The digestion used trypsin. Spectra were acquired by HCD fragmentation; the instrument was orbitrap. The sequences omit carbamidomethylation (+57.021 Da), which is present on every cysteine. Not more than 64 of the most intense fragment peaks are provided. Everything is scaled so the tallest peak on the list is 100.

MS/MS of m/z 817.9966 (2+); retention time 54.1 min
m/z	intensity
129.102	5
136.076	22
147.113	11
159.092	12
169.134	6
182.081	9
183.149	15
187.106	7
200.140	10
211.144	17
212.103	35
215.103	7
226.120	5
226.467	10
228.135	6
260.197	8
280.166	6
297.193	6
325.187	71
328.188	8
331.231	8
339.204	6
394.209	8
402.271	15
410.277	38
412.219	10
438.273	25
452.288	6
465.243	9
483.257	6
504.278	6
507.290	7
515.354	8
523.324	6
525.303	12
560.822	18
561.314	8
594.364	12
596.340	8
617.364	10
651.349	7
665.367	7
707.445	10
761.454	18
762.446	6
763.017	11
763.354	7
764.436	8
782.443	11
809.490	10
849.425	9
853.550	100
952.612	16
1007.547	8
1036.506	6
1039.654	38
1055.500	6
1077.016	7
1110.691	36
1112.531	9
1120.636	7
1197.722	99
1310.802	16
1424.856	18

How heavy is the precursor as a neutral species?
1633.979 Da, calculated as (m/z − 1.00728) × 2.

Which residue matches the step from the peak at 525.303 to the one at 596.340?
The gap equals 71.037 and corresponds to alanine (A), which has a residue mass of 71.037.

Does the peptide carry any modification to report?
No modifications to list.

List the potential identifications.
LPNISASVPQLLAAIK 0.99

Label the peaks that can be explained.
853.550 = y8 | 1197.722 = y12 | 325.187 = b3 | 410.277 = a4 | 1039.654 = y10 | 1110.691 = y11 | 212.103 = internal PN | 438.273 = b4 | 761.454 = y15(2+) | 1424.856 = y14 | 211.144 = b2 | 952.612 = y9 | 1310.802 = y13 | 402.271 = y4 | 183.149 = a2 | 525.303 = b5 | 594.364 = internal PQLLAA | 782.443 = b8 | 147.113 = y1 | 412.219 = internal PNIS | 809.490 = p-17(2+) | 200.140 = internal NI-28 | 260.197 = y2 | 764.436 = b8-18 | 331.231 = y3 | 596.340 = b6 | 1007.547 = b10 | 515.354 = y5 | 507.290 = b5-18 | 1120.636 = b11 | 187.106 = internal SV | 665.367 = b7-18 | 297.193 = a3 | 452.288 = internal PQLL | 339.204 = internal PQL | 483.257 = internal PNISA | 228.135 = internal NI | 523.324 = internal PQLLA | 129.102 = y1-18 | 226.120 = internal PQ

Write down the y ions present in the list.
y1, y2, y3, y4, y5, y8, y9, y10, y11, y12, y13, y14 and y15.

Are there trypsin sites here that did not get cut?
Missed sites: 0.